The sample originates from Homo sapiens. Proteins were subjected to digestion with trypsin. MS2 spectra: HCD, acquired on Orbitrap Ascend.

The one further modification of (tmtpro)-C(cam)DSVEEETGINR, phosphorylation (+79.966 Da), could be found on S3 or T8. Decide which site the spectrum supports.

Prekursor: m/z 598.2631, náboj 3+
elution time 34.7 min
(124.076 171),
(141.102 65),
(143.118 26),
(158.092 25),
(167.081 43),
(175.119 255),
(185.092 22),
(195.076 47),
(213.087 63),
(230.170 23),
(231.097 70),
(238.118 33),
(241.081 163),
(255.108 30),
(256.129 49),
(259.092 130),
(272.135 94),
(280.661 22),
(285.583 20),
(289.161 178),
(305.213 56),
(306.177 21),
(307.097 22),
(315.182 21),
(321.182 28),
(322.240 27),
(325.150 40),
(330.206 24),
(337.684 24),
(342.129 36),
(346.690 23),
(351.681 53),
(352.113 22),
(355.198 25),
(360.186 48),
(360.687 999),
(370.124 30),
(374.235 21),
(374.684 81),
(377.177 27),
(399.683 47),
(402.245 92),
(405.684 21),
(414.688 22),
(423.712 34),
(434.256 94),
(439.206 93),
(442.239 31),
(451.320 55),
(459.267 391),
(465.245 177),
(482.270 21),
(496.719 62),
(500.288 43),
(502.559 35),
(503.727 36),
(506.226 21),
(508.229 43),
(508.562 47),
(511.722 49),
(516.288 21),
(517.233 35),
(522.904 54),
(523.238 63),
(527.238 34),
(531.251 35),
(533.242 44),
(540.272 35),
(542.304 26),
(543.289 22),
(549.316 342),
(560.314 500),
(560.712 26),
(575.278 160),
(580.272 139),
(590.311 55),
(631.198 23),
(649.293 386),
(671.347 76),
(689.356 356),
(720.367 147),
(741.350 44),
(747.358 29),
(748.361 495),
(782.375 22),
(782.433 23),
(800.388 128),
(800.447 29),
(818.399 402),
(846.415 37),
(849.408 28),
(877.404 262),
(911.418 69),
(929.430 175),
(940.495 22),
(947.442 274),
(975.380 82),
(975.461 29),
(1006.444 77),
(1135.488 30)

The site is S3, and the peptide is written (tmtpro)-C(cam)DS(ph)VEEETGINR. S3, not T8, is consistent with y5 at 560.314, y6 at 689.356 and y7 at 818.399.

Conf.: firm, 99%
Peak assignments: y1-NH3 (158.092), y1 (175.119), ET-H2O internal (213.087), ET internal (231.097), EE-H2O internal (241.081), EE internal (259.092), y2-NH3 (272.135), y5++ (280.661), y2 (289.161), tag ion (305.213), y3 (402.245), y4-NH3 (442.239), y4 (459.267), b1 (465.245), y5-H2O (542.304), y5-NH3 (543.289), y5 (560.314), b2 (580.272), b3-H3PO4 (649.293), y6-H2O (671.347), y6 (689.356), b4-H3PO4 (748.361), y7-H2O (800.388), y7 (818.399), b5-H3PO4 (877.404), y8-H2O (929.430), y8 (947.442), b5 (975.380), b6-H3PO4 (1006.444), b7-H3PO4 (1135.488)